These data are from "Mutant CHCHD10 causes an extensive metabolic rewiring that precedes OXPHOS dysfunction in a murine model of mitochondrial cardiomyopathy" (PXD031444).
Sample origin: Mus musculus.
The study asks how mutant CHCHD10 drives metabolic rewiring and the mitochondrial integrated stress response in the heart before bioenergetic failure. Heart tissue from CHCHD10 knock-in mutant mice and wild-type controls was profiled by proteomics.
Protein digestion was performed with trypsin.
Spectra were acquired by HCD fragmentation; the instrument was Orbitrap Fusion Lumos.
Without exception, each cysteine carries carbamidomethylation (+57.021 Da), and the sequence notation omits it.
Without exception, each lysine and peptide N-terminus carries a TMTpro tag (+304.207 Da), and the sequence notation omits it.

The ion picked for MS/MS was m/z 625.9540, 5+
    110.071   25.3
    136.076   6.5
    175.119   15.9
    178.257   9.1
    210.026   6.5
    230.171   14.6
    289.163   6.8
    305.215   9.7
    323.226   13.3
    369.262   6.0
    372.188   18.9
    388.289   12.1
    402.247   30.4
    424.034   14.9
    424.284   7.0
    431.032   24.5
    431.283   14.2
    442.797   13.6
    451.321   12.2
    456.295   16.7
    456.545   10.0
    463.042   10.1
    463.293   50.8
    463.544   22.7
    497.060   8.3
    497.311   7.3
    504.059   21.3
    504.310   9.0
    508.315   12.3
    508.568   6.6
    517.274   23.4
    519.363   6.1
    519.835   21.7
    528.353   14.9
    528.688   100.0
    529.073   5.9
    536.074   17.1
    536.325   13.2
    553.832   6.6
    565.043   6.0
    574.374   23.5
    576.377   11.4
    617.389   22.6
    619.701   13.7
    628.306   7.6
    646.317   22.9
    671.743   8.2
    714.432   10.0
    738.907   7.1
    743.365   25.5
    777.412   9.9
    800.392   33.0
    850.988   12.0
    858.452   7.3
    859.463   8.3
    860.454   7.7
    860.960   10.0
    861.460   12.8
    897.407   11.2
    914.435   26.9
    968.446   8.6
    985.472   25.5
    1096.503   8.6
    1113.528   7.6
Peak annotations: [(175.12, "y1 +R"), (289.16, "y2 +N"), (402.25, "y3 +L"), (517.27, "y4 +D"), (646.32, "y5 +E"), (743.37, "y6 +P"), (372.19, "y6^2"), (800.39, "y7 +G"), (914.44, "y8 +N"), (985.47, "y9 +A"), (1113.53, "y10 +Q"), (369.26, "b1^2 +K"), (442.80, "b2^2 +F"), (519.84, "b4^2 +PG"), (576.38, "b5^2 +I"), (528.69, "b6^3 +K"), (574.37, "b7^3 +H"), (617.39, "b8^3 +E"), (671.74, "b9^3 +Y"), (714.43, "b10^3 +Q"), (628.31, "y5-H2O"), (897.41, "y8-NH3"), (968.45, "y9-NH3"), (1096.50, "y10-NH3"), (110.07, "immonium H"), (136.08, "immonium Y"), (305.22, "tag ion")]
Peptide call: KFPGIKHEYQANGPEDLNR
Confidence in the match: 99%
Chemical formula: C122[13C]21H224N32[15N]6O39
Calculated monoisotopic mass: 3124.7240 Da
Error: +3.1 ppm
Cleavages seen: 17 of 18
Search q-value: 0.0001
Source protein: Destrin (Dstn, Q9R0P5)
Location: 127-145
Order taken from the database: P3-G4